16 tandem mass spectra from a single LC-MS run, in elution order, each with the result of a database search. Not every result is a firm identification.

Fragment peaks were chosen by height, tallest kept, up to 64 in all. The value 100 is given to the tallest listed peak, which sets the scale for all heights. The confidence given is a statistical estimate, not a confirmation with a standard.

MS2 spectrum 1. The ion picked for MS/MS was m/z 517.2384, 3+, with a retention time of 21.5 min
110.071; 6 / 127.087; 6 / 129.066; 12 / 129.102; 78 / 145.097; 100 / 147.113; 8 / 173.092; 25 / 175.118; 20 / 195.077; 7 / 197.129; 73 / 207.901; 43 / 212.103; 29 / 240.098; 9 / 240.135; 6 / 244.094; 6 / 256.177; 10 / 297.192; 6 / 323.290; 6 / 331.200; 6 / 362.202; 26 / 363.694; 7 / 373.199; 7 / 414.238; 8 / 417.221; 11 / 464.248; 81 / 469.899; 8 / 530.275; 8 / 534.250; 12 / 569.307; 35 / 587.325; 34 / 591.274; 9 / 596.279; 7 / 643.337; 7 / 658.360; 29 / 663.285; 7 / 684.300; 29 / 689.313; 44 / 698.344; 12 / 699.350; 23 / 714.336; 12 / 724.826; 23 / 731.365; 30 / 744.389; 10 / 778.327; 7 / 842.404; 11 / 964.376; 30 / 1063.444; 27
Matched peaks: y1 +K 147.113; y4 +GGT 362.202; y6 +GD 534.250; y7 +E 663.285; y8 +D 778.327; y9 +E(+57.02) 964.376; y10 +V 1063.444; y11^2 +K 596.279; y13^2 +GE 689.313; y14^2 +A 724.826; b2 +TA 173.092; y1-H2O 129.102; b3-H2O 212.103; a2 145.097
Possible identities:
- TAGEKVE(+57.02)DEGDGGTK [uncertain]
- TAGEKVEDEGD(+57.02)GGTK [outside chance]
- TAGEKVED(+57.02)EGDGGTK [outside chance]
These differ only in where the modification sits.

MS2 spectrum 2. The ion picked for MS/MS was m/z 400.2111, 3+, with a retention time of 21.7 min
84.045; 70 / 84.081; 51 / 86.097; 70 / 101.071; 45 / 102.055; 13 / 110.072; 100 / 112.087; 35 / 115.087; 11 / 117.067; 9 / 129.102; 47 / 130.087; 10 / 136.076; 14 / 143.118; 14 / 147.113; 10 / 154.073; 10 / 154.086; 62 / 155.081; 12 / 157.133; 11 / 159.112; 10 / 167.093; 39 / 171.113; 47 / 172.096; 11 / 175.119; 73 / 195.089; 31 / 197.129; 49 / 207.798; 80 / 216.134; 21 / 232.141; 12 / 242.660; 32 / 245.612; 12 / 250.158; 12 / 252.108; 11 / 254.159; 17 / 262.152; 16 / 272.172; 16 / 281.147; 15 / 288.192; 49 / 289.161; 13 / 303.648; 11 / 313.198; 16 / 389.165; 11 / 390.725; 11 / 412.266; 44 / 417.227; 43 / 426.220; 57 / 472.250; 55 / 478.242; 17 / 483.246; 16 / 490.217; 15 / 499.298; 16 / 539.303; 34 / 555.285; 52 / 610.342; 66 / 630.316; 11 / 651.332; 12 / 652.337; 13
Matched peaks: y1 +R 175.119; y2 +N 289.161; y3 +H 426.220; y4 +L 539.303; y5 +A 610.342; b2 +H(+57.02)G 252.108; b3 +H 389.165; b3^2 195.089; b4 +T 490.217; b4^2 245.612; a1 167.093; immonium L/I 86.097; immonium H 110.072; immonium R-NH3 112.087
Possible identities:
- H(+57.02)GHTVALHNR [outside chance]
- HGH(+57.02)TVALHNR [outside chance]
- (+57.02)-HGHTVALHNR [outside chance]
These differ only in where the modification sits.

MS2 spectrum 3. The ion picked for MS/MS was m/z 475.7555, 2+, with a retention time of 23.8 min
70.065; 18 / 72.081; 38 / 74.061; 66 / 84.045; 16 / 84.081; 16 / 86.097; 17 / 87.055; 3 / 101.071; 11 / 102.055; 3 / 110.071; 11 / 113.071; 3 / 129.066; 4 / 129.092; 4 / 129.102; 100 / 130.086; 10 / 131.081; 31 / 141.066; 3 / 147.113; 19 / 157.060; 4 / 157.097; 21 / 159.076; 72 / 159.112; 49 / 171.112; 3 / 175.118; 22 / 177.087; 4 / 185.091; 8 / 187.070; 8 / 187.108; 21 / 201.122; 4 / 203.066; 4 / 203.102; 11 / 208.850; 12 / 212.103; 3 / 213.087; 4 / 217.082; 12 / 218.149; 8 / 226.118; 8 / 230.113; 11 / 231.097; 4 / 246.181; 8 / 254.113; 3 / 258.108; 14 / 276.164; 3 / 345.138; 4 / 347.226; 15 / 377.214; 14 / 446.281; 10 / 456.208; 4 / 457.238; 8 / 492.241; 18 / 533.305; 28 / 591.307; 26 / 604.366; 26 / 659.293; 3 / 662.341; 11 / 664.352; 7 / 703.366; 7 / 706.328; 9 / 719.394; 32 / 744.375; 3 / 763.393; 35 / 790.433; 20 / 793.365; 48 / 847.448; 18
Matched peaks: y1 +K 147.113; y2 +V 246.181; y3 +T 347.226; y6 +GTV 604.366; y7 +D 719.394; y8 +A 790.433; y9 +G 847.448; b2 +TG 159.076; b3 +A 230.113; b4 +D 345.138; y1-H2O 129.102; y1-NH3 130.086; b2-H2O 141.066; b3-H2O 212.103; a1 74.061; a2 131.081; immonium V 72.081; immonium K-NH3 84.081
Possible identities:
- TGADGTVTVK via the M+2 peak [secure]
Elemental formula: C39H69N11O16
Species: Amycolatopsis mediterranei

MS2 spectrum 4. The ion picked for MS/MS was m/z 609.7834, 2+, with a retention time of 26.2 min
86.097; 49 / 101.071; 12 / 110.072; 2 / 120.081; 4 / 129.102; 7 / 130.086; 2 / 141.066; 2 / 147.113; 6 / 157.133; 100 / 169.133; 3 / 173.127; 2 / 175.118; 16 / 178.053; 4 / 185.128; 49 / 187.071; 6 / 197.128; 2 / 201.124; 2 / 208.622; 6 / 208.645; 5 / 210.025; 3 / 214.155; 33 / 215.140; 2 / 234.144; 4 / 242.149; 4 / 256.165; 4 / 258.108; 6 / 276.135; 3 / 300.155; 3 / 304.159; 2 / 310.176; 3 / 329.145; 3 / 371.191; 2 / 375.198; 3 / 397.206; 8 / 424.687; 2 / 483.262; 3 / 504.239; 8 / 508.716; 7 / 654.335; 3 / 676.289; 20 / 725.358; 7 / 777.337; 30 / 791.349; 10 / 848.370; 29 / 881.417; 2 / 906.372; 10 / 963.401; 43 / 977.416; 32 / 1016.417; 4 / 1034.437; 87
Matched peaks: y1 +R 175.118; y2 +E 304.159; y3 +A 375.198; y4 +E 504.239; y5 +D(+57.02) 676.289; y6 +T 777.337; y7 +A 848.370; y7^2 424.687; y8 +D 963.401; y9 +A 1034.437; b2 +AI 185.128; b3 +A 256.165; b4 +D 371.191; y9-H2O 1016.417; y9-H2O^2 508.716; a2 157.133; int(AD) 187.071; int(ADA) 258.108; int(IAD) 300.155; immonium L/I 86.097
Possible identities:
- AIADATD(+57.02)EAER [favoured]

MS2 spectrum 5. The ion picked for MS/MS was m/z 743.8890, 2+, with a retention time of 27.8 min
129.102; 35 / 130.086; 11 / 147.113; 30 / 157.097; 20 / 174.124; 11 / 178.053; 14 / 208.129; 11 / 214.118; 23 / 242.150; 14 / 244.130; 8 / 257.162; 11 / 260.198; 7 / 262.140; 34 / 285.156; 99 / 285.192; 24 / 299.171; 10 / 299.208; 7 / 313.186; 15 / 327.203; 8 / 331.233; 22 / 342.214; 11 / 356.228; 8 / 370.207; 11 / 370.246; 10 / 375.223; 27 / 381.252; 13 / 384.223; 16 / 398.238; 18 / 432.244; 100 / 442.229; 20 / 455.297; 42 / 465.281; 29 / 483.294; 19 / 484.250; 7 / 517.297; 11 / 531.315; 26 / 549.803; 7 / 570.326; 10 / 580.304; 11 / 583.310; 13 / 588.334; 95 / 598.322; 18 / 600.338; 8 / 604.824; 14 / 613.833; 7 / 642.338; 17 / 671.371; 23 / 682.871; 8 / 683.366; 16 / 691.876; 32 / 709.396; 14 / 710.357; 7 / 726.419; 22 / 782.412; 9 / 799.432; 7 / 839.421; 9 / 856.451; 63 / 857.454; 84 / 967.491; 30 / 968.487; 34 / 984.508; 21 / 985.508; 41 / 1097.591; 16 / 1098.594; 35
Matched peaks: none
Possible identities: no confident match

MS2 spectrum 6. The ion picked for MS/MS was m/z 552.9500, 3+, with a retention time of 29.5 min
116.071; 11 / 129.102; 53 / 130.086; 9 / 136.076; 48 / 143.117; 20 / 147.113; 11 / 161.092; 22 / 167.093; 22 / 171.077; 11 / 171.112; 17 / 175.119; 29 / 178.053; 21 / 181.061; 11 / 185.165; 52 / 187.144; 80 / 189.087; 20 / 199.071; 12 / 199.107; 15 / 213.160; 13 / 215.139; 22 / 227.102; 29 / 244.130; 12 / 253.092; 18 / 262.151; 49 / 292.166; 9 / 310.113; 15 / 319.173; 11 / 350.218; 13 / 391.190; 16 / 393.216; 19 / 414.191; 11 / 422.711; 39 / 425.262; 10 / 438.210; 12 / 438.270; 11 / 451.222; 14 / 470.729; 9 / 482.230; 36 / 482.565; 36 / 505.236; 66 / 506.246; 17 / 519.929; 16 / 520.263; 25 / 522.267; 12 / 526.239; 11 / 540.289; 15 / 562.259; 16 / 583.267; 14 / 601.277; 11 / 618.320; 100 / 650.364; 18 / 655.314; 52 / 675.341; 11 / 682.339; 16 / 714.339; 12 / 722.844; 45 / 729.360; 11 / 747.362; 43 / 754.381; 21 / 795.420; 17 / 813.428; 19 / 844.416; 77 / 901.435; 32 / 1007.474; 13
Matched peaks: y1 +R 175.119; y2 +S 262.151; y3 +E 391.190; y4 +N 505.236; y5 +L 618.320; y6 +E 747.362; y7 +P 844.416; y7^2 422.711; y8 +Y 1007.474; y11^2 +HD(+57.02)K 722.844; y11^3 482.230; y12^3 +L 519.929; b2 +VL 213.160; b3 +H 350.218; b4 +D(+57.02) 522.267; b5 +K 650.364; b6 +Y 813.428; b8^2 +PE 520.263; b6-H2O 795.420; a2 185.165; int(PE-CO) 199.107; int(PE) 227.102; int(KY) 292.166; int(HD(+57.02)) 310.113; int(HD(+57.02)K) 438.210; immonium Y 136.076; y11^3 M+1 482.565
Possible identities:
- VLHD(+57.02)KYPELNESR [uncertain]
- VLH(+57.02)DKYPELNESR [outside chance]
These differ only in where the modification sits.

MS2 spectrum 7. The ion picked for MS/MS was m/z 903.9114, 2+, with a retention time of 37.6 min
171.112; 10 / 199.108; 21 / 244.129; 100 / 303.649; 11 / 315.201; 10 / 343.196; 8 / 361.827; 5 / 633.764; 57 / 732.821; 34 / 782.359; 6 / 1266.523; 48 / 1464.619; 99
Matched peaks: y10 1266.523; y10^2 633.764; y12 +PT 1464.619; y12^2 732.821; b3 +SGV 244.129; b4 +V 343.196; a4 315.201; int(PT-CO) 171.112; int(PT) 199.108
Possible identities:
- SGVVPTPD(+57.02)ENTSDEFR [outside chance]
- SGVVPTPDENTSD(+57.02)EFR [outside chance]
- SGVVPTPDENTSDE(+57.02)FR [outside chance]
- SGVVPTPDE(+57.02)NTSDEFR [outside chance]
These differ only in where the modification sits.

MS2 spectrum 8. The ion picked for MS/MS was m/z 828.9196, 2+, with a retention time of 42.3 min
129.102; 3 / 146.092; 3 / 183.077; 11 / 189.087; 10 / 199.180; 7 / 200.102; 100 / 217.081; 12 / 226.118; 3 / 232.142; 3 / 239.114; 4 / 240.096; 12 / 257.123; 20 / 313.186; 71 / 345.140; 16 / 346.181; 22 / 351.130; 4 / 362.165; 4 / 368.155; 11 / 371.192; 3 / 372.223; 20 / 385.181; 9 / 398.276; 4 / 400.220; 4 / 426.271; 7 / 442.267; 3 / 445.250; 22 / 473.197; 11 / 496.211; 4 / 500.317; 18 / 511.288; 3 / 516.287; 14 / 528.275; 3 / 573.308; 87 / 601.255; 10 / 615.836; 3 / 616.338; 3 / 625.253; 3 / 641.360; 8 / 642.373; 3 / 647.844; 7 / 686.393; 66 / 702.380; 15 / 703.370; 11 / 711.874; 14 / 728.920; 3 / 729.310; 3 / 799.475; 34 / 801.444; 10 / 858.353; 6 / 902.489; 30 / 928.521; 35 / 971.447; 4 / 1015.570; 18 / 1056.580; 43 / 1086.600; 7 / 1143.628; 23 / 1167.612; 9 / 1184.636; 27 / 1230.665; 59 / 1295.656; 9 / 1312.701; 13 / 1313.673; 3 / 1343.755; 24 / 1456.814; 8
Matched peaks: none
Possible identities: not identified

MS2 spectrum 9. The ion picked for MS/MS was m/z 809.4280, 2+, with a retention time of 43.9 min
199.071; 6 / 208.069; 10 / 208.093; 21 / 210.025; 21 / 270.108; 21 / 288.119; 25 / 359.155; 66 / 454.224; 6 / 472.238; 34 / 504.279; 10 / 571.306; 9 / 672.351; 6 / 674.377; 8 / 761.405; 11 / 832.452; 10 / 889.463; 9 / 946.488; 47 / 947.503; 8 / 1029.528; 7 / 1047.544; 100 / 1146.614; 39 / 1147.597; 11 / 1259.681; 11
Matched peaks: y6 504.279; y8 +GL 674.377; y9 +S 761.405; y10 +A 832.452; y11 +G 889.463; y12 +G 946.488; y13 +T 1047.544; y14 +V 1146.614; y15 +L 1259.681; b3 +DTA 288.119; b4 +A 359.155; b5 +L 472.238; b6 +V 571.306; b7 +T 672.351; y13-H2O 1029.528; b2-H2O 199.071; b3-H2O 270.108; b5-H2O 454.224
Possible identities:
- DTAALVTGGASGLGGATAK [secure]
Elemental formula: C67H116N20O26
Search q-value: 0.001
Species: Amycolatopsis mediterranei
Cleavage: one end was not made by the enzyme

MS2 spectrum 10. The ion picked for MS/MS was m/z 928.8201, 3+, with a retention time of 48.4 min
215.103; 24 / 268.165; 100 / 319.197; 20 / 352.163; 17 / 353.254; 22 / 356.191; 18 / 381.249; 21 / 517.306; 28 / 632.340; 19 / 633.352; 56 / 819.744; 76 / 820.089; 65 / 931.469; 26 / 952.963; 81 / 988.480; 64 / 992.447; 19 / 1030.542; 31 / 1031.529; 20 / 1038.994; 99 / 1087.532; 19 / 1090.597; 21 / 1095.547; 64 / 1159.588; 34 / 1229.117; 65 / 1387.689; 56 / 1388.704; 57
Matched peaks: y3 +TAK 319.197; y7 633.352; y10 +DEN(+0.98) 992.447; y19^2 952.963; y20^2 +A 988.480; y21^2 +T 1038.994; y22^2 +L 1095.547; y25^2 +PGI 1229.117; b2 +VD 215.103; int(LPG) 268.165; int(GAIN) 356.191; int(LPGI) 381.249
Possible identities:
- VDLPGILTAGAINTEAKQDEN(+0.98)SGAVTAK [favoured]

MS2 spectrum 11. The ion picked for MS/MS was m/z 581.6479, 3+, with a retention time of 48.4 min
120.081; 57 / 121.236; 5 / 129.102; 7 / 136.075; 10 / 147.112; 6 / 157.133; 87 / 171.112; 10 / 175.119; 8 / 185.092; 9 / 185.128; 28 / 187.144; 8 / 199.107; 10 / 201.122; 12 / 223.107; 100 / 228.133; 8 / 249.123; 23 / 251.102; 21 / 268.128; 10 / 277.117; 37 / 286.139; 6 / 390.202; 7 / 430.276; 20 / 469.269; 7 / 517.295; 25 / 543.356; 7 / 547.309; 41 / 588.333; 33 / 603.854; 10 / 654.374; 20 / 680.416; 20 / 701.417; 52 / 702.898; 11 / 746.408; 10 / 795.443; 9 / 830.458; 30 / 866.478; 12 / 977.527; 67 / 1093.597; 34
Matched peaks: y1 +R 175.119; y4 +AAL 430.276; y5 +L 543.356; y6 +H 680.416; y7 +D 795.443; y8 +A 866.478; y11 +GGL 1093.597; y11^2 547.309; y12^2 +I 603.854; y13^2 +T 654.374; y14^2 +P 702.898; y15^2 +S 746.408; b2 +SY 251.102; a2 223.107; int(IGG) 228.133; int(SPT-H2O) 268.128; int(SPT) 286.139; immonium Y 136.075
Possible identities:
- SYSPTIGGLADHLAALR via the M+1 peak [secure]
Elemental formula: C77H124N22O24
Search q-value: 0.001
Species: Amycolatopsis mediterranei

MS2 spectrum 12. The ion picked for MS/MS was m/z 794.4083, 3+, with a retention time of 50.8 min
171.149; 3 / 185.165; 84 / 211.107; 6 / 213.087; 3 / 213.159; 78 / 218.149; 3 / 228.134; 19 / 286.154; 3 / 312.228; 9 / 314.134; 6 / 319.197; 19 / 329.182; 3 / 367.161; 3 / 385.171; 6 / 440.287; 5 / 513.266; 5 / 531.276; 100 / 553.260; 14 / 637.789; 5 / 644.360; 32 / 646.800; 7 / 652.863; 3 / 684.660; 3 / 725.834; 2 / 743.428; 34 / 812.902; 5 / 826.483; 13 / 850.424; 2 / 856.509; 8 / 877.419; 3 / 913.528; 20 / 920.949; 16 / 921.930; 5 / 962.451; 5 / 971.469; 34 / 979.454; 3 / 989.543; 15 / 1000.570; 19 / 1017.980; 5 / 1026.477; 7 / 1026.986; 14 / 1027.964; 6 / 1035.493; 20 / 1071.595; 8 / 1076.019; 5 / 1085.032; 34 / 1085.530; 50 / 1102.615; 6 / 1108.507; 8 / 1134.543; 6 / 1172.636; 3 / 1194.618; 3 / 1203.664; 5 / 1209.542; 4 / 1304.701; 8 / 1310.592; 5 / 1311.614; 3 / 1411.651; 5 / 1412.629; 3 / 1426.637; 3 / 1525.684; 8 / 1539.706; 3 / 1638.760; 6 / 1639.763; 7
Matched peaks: y2 +AK 218.149; y3 +T 319.197; y5 +PD 531.276; y6 +I 644.360; y7 +V 743.428; y8 +L 856.509; y9 +G 913.528; y10 +S 1000.570; y11 +A 1071.595; y12 +T 1172.636; y16^2 812.902; y17^2 +E 877.419; y18^2 +S 920.949; y19^2 +T 971.469; y20^2 +Q 1035.493; y21^2 +V 1085.032; y22^2 +V 1134.543; b2 +IV 213.159; b3 +V 312.228; b4 +Q 440.287; b9 979.454; b10 +E 1108.507; b11 +T 1209.542; b12 +T 1310.592; b15 +ASG 1525.684; b16 +L 1638.760; y5-H2O 513.266; y20-H2O^2 1026.477; y20-NH3^2 1026.986; y21-H2O^2 1076.019; b9-NH3 962.451; a2 185.165; int(PD) 213.087; int(VQ) 228.134; int(PDT) 314.134; int(VQT) 329.182; int(PDTA) 385.171; y21^2 M+1 1085.530; b16 M+1 1639.763
Possible identities:
- IVVQTSEAEETTASGLVIPDTAK plus a sodium ion in place of a proton (+21.982 Da), site not determined [probable]
Species: Amycolatopsis mediterranei

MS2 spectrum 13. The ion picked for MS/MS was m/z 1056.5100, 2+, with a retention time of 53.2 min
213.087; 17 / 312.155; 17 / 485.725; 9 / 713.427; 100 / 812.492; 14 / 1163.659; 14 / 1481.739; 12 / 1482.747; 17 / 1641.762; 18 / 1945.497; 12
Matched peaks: y7 713.427; y8 +V 812.492; y11 +GFF 1163.659; y14 +GTC(+57.02) 1481.739; y15 +C(+57.02) 1641.762; int(PD) 213.087; int(PDV) 312.155; y14 M+1 1482.747
Possible identities:
- SAPDVC(+57.02)GTC(+57.02)GFFVPLAGSLR via the M+1 peak [probable]
Elemental formula: C92H143N25O28S2
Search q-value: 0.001
Species: Amycolatopsis mediterranei

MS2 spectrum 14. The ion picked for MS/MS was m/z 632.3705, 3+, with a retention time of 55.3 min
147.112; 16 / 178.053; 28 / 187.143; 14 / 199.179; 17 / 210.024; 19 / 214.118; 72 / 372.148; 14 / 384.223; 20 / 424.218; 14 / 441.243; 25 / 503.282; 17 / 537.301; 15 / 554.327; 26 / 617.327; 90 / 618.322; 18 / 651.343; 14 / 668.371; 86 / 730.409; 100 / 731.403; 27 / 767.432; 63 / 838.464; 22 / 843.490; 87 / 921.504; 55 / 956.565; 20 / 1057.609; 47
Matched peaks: y1 +K 147.112; y4 +EQV 503.282; y5 +N 617.327; y6 +L 730.409; y7 +I 843.490; y8 +I 956.565; y9 +T 1057.609; b2 +(+57.02)-VG 214.118; b4 +LG 384.223; b5 +G 441.243; b6 +L 554.327; b7 +N 668.371; b8 +V 767.432; b9 +A 838.464; b7-NH3 651.343; b10-H2O 921.504; int(NEQ) 372.148
Possible identities:
- (+57.02)-VGLGGLNVATIILNEQVK [favoured]

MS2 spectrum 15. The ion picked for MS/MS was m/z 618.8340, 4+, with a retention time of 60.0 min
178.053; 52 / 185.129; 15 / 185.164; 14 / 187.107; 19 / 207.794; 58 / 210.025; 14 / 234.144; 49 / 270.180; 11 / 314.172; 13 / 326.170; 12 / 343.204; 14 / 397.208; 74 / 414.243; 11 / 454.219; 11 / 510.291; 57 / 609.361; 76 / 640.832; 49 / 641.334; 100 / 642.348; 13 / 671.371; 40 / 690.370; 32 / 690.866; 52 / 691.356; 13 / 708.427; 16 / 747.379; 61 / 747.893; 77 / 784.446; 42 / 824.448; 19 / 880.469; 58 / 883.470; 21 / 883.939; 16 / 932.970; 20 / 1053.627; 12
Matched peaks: y2 +SK 234.144; y3 +Y 397.208; y4 +I 510.291; y5 +V 609.361; y6 +V 708.427; y8 +GD 880.469; b11^2 640.832; b12^2 +V 690.370; int(DVV) 314.172; int(PLD) 326.170; b12^2 M+1 690.866
Possible identities:
- (+57.02)-IDDKGNRVPLDVNVGDVVIYSK [outside chance]
- ID(+57.02)DKGNRVPLDVNVGDVVIYSK [outside chance]
- IDD(+57.02)KGNRVPLDVNVGDVVIYSK [outside chance]
- IDDKGNRVPLD(+57.02)VNVGDVVIYSK [outside chance]
These differ only in where the modification sits.

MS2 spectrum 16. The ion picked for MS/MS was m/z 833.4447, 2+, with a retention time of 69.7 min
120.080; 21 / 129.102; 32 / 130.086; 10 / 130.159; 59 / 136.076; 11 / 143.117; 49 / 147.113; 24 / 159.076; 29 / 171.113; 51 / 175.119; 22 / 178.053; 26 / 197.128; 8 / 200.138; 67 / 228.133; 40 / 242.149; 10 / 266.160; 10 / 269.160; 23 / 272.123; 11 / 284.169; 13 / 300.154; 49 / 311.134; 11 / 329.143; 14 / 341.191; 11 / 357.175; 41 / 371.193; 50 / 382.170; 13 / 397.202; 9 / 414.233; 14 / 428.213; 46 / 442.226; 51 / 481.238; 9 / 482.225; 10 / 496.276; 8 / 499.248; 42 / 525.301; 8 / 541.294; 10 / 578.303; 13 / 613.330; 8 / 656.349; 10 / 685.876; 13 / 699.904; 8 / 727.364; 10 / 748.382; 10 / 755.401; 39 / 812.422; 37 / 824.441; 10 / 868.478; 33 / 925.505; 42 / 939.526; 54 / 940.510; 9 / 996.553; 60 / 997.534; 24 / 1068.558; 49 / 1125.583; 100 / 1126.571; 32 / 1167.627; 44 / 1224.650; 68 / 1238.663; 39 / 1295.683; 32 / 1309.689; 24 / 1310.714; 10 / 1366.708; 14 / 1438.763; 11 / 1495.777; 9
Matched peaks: y1 +K 147.113; y2 +H 284.169; y4 +QL 525.301; y6 +TE 755.401; y7 +I 868.478; y8 +A 939.526; y9 +E 1068.558; y10 +V 1167.627; y11 +A 1238.663; y12 +A 1309.689; y13 +E(+57.02) 1495.777; y13^2 748.382; b2 +GI 171.113; b3 +E(+57.02) 357.175; b4 +A 428.213; b5 +A 499.248; b7 +VE 727.364; y1-H2O 129.102; y1-NH3 130.086; y2-H2O 266.160; b5-H2O 481.238; a2 143.117; precursor-H2O^2 824.441; int(AAV) 242.149; int(AVE) 300.154; int(E(+57.02)AA-H2O) 311.134; int(E(+57.02)AA) 329.143; int(IE(+57.02)A) 371.193; int(IE(+57.02)AA) 442.226
Possible identities:
- GIE(+57.02)AAVEAITEQLHK [uncertain]
- (+57.02)-GIEAAVEAITEQLHK [outside chance]
- GIEAAVE(+57.02)AITEQLHK [outside chance]
These differ only in where the modification sits.

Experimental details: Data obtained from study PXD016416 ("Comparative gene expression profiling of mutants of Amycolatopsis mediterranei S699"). Organism of origin: Amycolatopsis mediterranei S699. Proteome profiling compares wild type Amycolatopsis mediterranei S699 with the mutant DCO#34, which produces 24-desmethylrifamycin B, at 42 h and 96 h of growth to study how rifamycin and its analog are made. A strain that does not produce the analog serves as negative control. The sample: material: cells. Enzyme used for proteolysis: trypsin. These spectra were measured on Q Exactive.